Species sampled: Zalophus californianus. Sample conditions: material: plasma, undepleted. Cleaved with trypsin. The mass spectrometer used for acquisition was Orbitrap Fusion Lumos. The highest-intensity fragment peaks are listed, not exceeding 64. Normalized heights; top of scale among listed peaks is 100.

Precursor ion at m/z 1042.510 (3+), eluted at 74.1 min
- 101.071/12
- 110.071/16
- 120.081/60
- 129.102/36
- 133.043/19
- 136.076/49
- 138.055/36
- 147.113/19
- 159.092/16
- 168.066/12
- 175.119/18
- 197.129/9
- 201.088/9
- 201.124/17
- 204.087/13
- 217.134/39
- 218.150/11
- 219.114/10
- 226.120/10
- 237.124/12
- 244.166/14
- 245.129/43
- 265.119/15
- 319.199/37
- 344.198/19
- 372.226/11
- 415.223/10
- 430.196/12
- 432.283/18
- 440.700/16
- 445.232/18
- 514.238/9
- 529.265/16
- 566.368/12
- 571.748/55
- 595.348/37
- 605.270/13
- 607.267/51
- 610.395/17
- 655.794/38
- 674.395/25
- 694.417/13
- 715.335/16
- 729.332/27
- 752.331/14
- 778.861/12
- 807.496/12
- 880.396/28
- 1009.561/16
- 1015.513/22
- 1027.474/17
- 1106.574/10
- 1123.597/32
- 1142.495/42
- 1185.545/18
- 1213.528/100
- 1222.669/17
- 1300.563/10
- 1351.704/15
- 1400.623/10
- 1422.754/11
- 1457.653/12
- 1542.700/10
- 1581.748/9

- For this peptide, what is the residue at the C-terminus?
  Lysine (K).

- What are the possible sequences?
  1) HGHIC[+57.0215]FQFDAPFVFAEVNSDLVYITAK (almost certain, 99%)

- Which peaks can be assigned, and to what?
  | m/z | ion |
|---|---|
| 1213.528 | b10 |
| 120.081 | immonium F |
| 571.748 | b9 2+ |
| 607.267 | b10 2+ |
| 136.076 | immonium Y |
| 245.129 | internal PF |
| 1142.495 | b9 |
| 217.134 | internal PF-CO |
| 655.794 | b11 2+ |
| 595.348 | y5 |
| 319.199 | y3 |
| 129.102 | y1-H2O |
| 1123.597 | y10 |
| 880.396 | b7 |
| 729.332 | b12 2+ |
| 147.113 | y1 |
| 133.043 | immonium C(cam) |
| 344.198 | internal PFV |
| 432.283 | y4 |
| 445.232 | b4 |
| 1222.669 | y11 |
| 1027.474 | b8 |
| 201.124 | y2-NH3 |
| 110.071 | immonium H |
| 440.700 | b7 2+ |
| 1009.561 | y9 |
| 1351.704 | y12 |
| 752.331 | b6 |
| 605.270 | b5 |
| 694.417 | y6 |
| 778.861 | b13 2+ |
| 1457.653 | b12 |
| 101.071 | immonium Q |
| 807.496 | y7 |
| 430.196 | internal EVNS |
| 218.150 | y2 |
| 1422.754 | y13 |
| 219.114 | internal FA |
| 415.223 | internal SDLV |
| 1106.574 | y10-NH3 |
| 514.238 | b8 2+ |
| 201.088 | internal AE |

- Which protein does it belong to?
  Coagulation factor XIII A chain (F13A1, A0A6J2DP54), residues 420 to 446.

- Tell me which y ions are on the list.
  y1, y2, y3, y4, y5, y6, y7, y9, y10, y11, y12 and y13.

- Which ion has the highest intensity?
  The annotation at m/z 1213.528 is b10, which stands for the first 10 residues (HGHICFQFDA), charge 1+.